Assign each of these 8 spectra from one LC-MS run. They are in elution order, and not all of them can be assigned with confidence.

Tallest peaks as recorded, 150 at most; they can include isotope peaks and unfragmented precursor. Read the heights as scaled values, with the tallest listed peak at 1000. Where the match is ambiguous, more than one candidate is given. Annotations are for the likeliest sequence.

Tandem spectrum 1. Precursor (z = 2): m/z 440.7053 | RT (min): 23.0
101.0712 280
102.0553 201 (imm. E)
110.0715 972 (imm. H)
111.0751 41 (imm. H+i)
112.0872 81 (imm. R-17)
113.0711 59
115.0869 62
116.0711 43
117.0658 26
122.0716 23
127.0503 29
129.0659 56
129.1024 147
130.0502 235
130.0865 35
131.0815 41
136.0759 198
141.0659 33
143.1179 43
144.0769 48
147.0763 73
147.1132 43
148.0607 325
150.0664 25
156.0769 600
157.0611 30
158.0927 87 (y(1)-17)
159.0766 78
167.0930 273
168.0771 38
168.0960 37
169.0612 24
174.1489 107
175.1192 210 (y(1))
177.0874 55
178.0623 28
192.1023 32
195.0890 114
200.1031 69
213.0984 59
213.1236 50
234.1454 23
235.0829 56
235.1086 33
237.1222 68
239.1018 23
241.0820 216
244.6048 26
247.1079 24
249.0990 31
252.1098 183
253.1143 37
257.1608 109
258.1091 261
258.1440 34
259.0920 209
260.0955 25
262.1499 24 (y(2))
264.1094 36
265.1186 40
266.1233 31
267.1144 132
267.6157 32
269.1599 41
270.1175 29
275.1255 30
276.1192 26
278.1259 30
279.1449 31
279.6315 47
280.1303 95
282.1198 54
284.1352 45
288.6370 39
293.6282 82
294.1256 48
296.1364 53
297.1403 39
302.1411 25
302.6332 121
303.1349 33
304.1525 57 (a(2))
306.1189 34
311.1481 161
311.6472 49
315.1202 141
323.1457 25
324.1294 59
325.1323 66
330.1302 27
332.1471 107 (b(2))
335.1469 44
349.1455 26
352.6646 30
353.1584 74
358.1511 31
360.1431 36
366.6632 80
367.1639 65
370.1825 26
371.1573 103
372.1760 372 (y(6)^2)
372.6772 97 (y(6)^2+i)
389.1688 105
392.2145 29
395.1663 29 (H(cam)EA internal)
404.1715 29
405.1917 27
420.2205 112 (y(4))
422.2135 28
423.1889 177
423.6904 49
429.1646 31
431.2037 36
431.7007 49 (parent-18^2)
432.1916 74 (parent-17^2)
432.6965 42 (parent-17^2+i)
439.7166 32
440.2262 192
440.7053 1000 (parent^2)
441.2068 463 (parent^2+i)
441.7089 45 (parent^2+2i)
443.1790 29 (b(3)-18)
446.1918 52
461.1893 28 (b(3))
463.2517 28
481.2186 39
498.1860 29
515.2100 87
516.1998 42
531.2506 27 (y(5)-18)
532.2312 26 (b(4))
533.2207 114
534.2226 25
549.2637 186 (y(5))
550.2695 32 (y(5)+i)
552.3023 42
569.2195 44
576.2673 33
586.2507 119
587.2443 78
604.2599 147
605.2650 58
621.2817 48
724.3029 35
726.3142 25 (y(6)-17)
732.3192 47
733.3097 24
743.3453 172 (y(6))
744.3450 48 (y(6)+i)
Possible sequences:
  HH(cam)EASSR (confidence 45%)
  something else (confidence 55%)

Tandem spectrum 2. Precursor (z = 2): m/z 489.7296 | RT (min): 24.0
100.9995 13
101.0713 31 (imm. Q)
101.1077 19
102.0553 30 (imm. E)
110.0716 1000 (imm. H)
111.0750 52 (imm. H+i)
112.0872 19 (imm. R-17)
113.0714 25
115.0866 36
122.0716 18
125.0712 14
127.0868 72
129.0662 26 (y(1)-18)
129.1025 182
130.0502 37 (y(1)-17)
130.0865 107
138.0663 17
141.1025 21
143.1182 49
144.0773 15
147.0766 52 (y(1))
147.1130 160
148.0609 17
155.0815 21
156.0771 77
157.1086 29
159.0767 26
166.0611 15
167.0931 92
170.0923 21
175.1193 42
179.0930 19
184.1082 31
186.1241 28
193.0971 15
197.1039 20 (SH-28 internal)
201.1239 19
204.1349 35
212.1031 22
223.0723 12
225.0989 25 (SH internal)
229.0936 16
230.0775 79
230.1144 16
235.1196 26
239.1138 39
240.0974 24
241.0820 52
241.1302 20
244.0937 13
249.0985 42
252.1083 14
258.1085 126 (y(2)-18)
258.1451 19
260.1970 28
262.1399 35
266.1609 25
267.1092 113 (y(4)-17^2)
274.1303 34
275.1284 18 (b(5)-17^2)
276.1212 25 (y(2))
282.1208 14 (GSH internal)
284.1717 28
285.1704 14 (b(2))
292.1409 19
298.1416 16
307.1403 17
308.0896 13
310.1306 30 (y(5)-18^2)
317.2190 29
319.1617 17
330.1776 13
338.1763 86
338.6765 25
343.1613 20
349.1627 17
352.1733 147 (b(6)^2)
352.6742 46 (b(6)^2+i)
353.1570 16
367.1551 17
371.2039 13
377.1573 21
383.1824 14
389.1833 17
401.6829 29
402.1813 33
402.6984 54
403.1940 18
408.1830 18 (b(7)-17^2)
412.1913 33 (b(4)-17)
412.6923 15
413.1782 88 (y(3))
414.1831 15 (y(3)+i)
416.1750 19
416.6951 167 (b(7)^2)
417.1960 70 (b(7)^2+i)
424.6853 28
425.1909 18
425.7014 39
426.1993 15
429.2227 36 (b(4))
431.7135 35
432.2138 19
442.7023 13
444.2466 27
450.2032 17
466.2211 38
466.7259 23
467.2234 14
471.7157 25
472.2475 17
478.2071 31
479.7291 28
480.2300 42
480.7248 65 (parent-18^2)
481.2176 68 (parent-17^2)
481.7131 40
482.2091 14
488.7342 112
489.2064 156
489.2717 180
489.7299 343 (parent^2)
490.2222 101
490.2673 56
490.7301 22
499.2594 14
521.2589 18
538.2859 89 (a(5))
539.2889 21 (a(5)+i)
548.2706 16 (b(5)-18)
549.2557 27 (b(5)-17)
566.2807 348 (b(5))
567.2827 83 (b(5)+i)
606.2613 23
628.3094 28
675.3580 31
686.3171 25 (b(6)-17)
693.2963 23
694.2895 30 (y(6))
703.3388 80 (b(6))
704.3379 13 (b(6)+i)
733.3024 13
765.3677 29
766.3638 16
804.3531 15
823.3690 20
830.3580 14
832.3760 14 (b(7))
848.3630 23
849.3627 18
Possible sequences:
  RQGSHHEQ (confidence 95%)
Calculated mass: 977.4427 Da
Share of listed intensity explained: 48%
Bond coverage: 5 of 7
Protein match: Filaggrin (FLG, P20930)
Protein's organism: Homo sapiens

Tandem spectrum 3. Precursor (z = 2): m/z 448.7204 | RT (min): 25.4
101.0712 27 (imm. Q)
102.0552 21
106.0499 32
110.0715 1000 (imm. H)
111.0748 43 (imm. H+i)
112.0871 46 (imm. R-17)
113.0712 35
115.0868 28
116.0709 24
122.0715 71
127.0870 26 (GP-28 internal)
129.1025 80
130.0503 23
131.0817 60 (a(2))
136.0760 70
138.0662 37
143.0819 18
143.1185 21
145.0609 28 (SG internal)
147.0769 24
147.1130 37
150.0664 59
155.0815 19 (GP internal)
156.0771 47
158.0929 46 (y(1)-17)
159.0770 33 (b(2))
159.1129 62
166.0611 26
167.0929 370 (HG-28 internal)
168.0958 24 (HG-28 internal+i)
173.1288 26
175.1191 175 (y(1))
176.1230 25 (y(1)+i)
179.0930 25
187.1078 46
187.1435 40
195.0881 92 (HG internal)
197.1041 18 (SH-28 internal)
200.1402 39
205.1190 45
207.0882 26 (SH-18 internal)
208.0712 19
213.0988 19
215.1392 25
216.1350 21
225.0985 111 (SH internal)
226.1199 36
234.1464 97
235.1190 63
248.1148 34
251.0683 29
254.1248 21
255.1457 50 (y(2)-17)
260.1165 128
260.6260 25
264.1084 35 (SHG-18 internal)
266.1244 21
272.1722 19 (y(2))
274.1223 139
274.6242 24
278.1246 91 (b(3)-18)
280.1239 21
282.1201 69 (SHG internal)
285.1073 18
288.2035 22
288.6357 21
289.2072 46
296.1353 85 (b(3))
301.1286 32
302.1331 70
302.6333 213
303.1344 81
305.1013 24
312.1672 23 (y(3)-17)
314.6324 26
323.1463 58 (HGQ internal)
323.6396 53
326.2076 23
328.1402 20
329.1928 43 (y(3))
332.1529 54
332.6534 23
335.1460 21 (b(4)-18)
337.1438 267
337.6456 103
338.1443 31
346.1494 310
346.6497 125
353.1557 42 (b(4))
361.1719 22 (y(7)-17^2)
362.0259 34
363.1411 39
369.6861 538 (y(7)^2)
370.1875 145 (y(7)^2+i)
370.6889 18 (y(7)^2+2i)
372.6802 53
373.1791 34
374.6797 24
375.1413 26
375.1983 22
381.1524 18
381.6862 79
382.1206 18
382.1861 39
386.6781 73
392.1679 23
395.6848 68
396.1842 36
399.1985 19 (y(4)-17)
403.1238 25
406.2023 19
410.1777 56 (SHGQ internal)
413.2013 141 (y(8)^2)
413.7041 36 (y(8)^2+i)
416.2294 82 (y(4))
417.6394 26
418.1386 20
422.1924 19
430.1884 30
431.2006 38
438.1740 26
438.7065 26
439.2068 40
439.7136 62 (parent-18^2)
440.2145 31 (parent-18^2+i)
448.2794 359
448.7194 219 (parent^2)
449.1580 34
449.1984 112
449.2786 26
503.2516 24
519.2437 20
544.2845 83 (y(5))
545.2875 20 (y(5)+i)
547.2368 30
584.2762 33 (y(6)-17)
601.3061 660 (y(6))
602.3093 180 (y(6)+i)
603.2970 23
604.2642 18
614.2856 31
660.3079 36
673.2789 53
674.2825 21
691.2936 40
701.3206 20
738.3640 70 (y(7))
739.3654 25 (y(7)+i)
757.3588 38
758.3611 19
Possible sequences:
  ASHGQSGPR (confidence 99%)
Calculated mass: 895.4260 Da
Share of listed intensity explained: 51%
Bond coverage: 8 of 8
Protein match: Filaggrin (FLG, P20930)
Protein's organism: Homo sapiens

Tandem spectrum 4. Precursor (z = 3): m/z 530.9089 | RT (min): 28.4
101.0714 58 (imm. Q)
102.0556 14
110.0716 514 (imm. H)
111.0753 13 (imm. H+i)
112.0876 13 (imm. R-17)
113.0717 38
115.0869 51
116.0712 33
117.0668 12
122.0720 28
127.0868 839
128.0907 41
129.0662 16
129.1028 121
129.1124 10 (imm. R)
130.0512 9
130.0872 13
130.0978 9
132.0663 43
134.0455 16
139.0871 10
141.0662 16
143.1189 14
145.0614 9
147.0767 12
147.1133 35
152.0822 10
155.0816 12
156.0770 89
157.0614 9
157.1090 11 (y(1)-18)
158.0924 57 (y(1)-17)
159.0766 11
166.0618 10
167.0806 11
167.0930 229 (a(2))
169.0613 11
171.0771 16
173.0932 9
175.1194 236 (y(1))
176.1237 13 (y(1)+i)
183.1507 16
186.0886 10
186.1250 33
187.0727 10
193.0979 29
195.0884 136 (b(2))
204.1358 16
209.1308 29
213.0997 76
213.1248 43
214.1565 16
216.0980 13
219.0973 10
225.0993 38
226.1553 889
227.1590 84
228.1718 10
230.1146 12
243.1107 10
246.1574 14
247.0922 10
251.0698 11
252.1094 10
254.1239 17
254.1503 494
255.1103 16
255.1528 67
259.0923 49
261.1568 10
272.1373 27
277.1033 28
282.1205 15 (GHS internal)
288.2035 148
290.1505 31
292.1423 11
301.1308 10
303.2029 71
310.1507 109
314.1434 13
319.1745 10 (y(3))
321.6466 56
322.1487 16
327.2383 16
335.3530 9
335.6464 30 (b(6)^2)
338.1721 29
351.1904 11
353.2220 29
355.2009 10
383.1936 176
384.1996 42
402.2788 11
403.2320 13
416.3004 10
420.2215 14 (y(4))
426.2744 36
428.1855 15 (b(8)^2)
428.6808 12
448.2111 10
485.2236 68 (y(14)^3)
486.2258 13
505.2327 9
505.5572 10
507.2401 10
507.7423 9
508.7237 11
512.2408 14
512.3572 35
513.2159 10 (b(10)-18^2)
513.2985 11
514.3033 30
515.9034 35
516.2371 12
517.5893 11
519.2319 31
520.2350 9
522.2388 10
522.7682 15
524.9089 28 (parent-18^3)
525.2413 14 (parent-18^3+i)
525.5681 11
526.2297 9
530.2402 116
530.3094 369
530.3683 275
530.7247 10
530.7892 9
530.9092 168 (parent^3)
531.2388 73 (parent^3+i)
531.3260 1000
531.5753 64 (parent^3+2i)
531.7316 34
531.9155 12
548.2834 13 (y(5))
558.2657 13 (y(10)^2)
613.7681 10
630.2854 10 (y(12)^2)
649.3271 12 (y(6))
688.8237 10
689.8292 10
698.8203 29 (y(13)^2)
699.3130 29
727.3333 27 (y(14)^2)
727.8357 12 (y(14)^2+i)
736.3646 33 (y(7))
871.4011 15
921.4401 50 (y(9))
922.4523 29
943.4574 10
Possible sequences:
  HGHSGH(cam)GQSTQTGSR (confidence 65%)
  HGH(cam)SGHGQSTQTGSR (confidence 5%)
  something else (confidence 30%)

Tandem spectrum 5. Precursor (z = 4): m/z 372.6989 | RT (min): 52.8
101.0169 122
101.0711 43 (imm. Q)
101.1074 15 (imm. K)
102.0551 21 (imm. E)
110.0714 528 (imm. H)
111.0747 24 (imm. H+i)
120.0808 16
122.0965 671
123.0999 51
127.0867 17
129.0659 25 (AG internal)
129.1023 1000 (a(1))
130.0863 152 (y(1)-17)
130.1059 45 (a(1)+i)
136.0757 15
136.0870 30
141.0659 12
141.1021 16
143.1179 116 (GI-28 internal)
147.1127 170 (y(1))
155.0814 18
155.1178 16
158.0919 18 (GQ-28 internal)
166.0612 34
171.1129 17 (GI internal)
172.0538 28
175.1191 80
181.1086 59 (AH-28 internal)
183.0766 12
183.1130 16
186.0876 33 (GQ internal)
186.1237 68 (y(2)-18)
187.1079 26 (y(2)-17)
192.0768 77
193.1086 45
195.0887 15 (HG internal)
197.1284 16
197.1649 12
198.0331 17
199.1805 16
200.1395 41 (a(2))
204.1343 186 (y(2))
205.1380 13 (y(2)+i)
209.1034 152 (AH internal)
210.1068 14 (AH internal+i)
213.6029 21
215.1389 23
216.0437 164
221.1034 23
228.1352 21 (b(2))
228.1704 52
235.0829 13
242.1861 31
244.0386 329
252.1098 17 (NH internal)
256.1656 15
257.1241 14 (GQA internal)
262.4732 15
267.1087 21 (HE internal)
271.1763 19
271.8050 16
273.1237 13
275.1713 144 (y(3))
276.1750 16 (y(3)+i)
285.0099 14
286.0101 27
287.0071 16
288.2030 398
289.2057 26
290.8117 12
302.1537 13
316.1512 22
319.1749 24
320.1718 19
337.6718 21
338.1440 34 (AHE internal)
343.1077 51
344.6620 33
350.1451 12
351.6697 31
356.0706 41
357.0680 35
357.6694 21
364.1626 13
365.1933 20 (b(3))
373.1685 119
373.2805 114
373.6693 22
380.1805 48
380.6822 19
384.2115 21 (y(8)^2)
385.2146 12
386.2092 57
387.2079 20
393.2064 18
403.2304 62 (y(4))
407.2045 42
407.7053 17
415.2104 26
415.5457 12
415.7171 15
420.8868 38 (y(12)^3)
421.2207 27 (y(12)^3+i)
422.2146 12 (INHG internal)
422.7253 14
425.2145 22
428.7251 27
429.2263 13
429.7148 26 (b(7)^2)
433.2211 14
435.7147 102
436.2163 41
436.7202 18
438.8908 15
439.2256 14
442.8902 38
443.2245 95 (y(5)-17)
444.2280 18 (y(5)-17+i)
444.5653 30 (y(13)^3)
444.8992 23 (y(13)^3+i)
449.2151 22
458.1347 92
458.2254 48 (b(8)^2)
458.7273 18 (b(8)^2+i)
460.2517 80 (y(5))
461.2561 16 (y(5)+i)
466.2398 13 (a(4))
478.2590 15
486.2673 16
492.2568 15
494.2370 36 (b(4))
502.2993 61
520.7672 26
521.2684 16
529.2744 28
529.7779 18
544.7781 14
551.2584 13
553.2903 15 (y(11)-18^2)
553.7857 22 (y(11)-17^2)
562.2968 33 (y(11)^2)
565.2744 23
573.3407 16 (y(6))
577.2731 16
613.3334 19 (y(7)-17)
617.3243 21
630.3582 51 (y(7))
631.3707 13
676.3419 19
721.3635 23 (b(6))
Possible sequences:
  (cam)-VAHEINHGIGQAGK (confidence 70%)
  VAH(cam)EINHGIGQAGK (confidence 15%)
  something else (confidence 15%)
Protein match: Suprabasin (SBSN, Q6UWP8)
Protein's organism: Homo sapiens

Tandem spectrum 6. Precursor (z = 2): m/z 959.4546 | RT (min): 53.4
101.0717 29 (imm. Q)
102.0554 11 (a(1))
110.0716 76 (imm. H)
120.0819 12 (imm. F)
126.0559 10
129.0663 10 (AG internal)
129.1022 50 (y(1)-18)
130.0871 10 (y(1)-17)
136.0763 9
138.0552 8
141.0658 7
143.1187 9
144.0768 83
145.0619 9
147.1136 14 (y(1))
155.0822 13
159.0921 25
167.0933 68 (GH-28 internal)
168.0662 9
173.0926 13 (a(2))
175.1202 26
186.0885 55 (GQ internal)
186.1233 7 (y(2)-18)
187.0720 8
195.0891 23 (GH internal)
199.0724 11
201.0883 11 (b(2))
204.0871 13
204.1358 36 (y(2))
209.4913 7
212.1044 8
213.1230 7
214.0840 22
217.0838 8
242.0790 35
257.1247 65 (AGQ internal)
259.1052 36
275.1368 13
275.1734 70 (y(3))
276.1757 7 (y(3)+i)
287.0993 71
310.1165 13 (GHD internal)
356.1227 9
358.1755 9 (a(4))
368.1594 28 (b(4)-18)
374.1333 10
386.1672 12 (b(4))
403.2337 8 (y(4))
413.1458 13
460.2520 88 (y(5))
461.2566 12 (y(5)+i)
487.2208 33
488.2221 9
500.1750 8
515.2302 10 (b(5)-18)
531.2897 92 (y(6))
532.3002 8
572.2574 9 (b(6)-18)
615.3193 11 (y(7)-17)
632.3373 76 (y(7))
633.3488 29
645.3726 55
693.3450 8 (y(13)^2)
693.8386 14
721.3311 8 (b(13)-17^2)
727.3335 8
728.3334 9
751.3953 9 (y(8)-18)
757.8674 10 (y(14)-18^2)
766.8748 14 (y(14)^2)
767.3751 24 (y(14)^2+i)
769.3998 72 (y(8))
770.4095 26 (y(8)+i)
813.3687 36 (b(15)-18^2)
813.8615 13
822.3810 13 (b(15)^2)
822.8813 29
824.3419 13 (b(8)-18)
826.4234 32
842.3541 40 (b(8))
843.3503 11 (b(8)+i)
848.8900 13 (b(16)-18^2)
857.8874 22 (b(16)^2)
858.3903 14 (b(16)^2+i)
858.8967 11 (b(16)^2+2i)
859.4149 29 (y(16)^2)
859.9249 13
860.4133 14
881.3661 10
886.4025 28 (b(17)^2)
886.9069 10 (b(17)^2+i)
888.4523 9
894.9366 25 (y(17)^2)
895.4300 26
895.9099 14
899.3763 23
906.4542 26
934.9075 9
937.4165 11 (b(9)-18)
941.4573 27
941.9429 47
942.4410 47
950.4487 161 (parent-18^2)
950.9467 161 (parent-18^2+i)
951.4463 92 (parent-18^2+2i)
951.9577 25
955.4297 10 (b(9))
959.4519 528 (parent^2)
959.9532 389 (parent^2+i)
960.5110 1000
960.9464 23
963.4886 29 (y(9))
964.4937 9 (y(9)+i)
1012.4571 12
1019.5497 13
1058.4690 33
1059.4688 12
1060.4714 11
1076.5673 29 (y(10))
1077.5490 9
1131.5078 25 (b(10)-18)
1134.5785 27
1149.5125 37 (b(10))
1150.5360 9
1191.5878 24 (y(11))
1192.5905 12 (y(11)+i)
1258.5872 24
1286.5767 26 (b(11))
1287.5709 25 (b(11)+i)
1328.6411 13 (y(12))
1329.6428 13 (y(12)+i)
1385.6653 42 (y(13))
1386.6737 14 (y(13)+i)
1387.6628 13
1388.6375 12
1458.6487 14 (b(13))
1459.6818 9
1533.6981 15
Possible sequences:
  EAGQFGHDIH(cam)HTAGQAGK (confidence 65%)
  EAGQFGH(cam)DIHHTAGQAGK (confidence 5%)
  something else (confidence 30%)

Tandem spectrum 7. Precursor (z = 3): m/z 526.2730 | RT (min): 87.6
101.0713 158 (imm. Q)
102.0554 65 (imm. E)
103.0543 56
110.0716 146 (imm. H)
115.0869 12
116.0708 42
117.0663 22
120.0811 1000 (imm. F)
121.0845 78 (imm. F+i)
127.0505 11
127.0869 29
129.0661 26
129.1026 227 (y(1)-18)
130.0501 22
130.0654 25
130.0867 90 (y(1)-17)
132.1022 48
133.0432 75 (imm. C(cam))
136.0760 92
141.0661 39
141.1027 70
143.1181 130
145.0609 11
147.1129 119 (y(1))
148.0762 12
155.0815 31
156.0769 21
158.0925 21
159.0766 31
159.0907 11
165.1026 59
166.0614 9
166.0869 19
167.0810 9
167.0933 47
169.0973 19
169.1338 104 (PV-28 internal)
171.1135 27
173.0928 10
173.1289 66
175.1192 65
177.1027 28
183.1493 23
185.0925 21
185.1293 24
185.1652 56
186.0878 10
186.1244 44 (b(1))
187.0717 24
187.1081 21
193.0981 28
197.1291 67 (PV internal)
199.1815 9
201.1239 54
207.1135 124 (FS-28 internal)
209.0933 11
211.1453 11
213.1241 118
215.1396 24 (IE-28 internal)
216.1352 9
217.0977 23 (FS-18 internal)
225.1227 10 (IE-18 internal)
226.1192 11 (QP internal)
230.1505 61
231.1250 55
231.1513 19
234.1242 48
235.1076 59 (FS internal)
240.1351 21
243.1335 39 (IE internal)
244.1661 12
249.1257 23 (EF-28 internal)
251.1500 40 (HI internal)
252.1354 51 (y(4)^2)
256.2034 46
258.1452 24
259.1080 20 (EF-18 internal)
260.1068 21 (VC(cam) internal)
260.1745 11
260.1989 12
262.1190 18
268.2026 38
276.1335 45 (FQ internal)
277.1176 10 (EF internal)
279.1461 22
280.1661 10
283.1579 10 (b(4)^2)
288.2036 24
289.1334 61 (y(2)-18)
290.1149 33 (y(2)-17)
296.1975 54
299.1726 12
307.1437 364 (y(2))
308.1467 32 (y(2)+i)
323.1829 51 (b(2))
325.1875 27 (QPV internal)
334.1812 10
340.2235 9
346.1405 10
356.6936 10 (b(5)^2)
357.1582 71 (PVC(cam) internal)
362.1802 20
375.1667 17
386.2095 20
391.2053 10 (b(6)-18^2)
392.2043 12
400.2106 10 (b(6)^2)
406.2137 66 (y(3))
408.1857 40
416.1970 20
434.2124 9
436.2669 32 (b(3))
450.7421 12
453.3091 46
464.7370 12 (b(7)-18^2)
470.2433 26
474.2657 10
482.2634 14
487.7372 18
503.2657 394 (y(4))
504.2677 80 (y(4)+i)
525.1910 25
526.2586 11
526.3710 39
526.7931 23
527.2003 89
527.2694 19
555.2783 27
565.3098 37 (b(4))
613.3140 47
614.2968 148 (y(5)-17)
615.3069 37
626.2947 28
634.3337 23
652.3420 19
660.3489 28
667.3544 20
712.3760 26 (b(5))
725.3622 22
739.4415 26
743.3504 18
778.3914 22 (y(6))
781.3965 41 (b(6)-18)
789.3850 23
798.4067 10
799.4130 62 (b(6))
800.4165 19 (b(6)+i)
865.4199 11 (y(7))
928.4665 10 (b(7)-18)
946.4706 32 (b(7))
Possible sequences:
  (cam)-KHIEFSFQPVC(cam)K (confidence 60%)
  KH(cam)IEFSFQPVC(cam)K (confidence 10%)
  K(cam)HIEFSFQPVC(cam)K (confidence 5%)
  something else (confidence 25%)

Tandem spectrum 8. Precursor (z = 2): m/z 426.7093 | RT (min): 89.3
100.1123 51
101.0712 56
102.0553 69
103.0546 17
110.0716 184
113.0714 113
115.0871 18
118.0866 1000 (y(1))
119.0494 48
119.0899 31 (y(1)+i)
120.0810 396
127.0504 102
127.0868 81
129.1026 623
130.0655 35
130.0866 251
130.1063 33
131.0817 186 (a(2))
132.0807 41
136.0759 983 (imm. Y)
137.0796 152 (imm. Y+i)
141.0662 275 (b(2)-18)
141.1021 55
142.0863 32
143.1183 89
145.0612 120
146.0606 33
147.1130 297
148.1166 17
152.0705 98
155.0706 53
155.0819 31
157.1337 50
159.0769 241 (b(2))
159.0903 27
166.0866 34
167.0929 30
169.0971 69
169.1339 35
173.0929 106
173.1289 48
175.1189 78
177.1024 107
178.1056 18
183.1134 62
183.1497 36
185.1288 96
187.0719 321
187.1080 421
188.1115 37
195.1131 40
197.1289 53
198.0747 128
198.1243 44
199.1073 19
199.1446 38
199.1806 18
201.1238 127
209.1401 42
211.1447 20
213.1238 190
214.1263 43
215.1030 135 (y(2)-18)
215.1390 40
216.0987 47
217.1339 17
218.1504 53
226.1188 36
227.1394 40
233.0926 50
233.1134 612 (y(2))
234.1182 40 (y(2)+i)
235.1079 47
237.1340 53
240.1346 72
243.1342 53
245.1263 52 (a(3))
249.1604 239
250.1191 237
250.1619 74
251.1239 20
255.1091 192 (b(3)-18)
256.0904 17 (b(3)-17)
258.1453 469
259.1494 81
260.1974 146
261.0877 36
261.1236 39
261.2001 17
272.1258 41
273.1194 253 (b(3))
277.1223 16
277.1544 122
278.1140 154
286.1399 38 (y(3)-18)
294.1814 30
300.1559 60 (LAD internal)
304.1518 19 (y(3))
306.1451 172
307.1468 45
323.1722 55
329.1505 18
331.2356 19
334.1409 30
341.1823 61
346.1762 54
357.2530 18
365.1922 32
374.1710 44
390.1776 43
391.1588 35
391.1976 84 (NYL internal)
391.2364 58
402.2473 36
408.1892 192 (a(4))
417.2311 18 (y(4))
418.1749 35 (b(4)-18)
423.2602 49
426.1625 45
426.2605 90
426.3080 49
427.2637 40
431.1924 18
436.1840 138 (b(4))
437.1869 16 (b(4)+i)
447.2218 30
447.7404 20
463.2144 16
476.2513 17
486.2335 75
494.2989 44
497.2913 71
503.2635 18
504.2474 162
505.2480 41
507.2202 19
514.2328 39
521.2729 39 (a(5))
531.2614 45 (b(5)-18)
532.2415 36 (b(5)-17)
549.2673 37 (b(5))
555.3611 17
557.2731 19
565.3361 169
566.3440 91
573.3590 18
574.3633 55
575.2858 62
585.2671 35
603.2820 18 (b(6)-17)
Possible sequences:
  GTNYLADV (confidence 99%)
Calculated mass: 851.4025 Da
Share of listed intensity explained: 34%
Bond coverage: 6 of 7
Protein match: Protein S100-A7 (S100A7, P31151)
Protein's organism: Homo sapiens

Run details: Sample: Homo sapiens. Proteins were digested with trypsin. Fragment spectra were generated by HCD and measured on Q Exactive.